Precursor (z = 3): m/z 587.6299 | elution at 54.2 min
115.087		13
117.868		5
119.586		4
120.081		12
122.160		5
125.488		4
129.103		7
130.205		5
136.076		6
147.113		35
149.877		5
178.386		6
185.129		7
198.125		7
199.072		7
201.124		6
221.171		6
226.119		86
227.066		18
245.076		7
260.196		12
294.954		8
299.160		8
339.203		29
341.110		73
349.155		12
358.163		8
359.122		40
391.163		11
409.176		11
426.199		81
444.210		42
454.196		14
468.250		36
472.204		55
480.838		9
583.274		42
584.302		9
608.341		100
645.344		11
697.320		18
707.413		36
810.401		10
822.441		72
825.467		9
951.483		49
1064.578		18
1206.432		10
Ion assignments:
* 147.113 = y1 +K
* 260.196 = y2 +L
* 608.341 = y5 +SNF
* 707.413 = y6 +V
* 822.441 = y7 +D
* 951.483 = y8 +E
* 1064.578 = y9 +L
* 645.344 = y11 2+ +PQ
* 245.076 = b2 +ED
* 359.122 = b3 +N
* 472.204 = b4 +I
* 697.320 = b6 +PQ
* 810.401 = b7 +L
* 129.103 = y1-H2O
* 227.066 = b2-H2O
* 341.110 = b3-H2O
* 454.196 = b4-H2O
* 444.210 = a4
* 198.125 = internal PQ-CO
* 226.119 = internal PQ
* 339.203 = internal IPQ
* 349.155 = internal SNF
* 358.163 = internal LED
* 468.250 = internal PQLE
* 583.274 = internal PQLED
* 120.081 = immonium F
ID: EDNIPQLEDVSNFLK, probability 99%
Modifications: none
Monoisotopic mass: 1759.8628 Da
Intensity explained: 78%
Taxon: Homo sapiens
Stretches of unproven order: E1-D2, P5-Q6, S11-F13

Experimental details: The origin of the sample is Homo sapiens. Digestion enzyme: trypsin. Tandem mass spectra were obtained by HCD.